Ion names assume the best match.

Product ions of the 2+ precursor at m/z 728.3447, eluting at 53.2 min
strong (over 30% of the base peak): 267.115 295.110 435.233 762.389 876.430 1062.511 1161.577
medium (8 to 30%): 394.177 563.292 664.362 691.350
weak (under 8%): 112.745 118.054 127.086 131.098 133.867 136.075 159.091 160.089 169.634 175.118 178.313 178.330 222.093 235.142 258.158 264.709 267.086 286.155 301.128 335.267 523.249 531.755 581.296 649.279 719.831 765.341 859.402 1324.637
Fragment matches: 136.075 = imm. Y; 159.091 = imm. W; 175.118 = y1; 258.158 = internal VW-CO; 267.115 = a2; 286.155 = internal VW; 295.110 = b2; 301.128 = internal WN; 394.177 = b3; 435.233 = y3; 523.249 = y8-NH3²⁺; 531.755 = y8²⁺; 563.292 = y4; 581.296 = y9²⁺; 691.350 = y5; 719.831 = parent-NH3²⁺; 762.389 = y6; 765.341 = b6; 859.402 = y7-NH3; 876.430 = y7; 1062.511 = y8; 1161.577 = y9; 1324.637 = y10
Call: MYVWNAQQPYR - confident, 99%
Chemical formula: C67H94N18O17S
Theoretical neutral mass: 1454.6765 Da
Precursor error: -1.1 ppm
Backbone bonds with an ion: 9 of 10
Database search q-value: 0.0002
Neutral mass: 1454.675 Da
Residues whose order the peaks leave open: P9-Y10

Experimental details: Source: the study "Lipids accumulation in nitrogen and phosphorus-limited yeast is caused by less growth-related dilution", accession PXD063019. The study's record names Yarrowia lipolytica and Rhodotorula toruloides. The sample: strain: IFO0880; material: cells; method: label-free data-dependent acquisition, Orbitrap Fusion Lumos. Cleavage enzyme: trypsin. Tandem mass spectra were obtained by HCD.